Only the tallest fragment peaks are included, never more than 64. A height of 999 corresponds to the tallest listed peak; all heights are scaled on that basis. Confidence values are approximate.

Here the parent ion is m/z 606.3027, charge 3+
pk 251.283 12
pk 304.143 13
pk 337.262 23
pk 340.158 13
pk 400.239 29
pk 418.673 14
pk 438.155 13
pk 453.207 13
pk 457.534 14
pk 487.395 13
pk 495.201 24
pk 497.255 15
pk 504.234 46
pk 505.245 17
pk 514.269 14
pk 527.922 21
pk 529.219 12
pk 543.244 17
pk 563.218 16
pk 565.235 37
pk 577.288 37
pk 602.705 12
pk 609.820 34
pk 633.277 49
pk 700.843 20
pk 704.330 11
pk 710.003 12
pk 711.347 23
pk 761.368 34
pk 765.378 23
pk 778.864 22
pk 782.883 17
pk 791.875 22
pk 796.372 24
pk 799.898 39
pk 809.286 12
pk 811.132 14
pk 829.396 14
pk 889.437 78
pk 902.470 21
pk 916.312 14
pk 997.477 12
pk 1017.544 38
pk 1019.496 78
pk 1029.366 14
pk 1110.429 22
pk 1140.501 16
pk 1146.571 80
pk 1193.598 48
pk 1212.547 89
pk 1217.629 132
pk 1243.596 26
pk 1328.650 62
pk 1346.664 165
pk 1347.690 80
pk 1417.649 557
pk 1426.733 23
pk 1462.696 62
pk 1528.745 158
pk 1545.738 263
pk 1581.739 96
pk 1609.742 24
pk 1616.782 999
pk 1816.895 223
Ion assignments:
- y4, 504.234
- y5, 633.277
- y6, 761.368
- y7, 889.437
- y8, 1017.544
- y9, 1146.571
- y10, 1217.629
- y11, 1346.664
- y13, 1545.738
- y14, 1616.782
- y11-H2O, 1328.650
- y12-NH3 2+, 700.843
- y13-NH3, 1528.745
- y14-H2O 2+, 799.898
- precursor, 1816.895
Leading candidate: SLAQAEAEKQKEEAER, probability 99%
Modified residues: none | Backbone bonds with an ion: 10 of 15 | Taxon: Homo sapiens

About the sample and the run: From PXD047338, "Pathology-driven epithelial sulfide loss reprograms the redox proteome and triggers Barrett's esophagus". The biological material was derived from Homo sapiens. Experimental condition: material: esophageal biopsy. Cleavage enzyme: trypsin. Mass spectrometer: timsTOF Pro 2.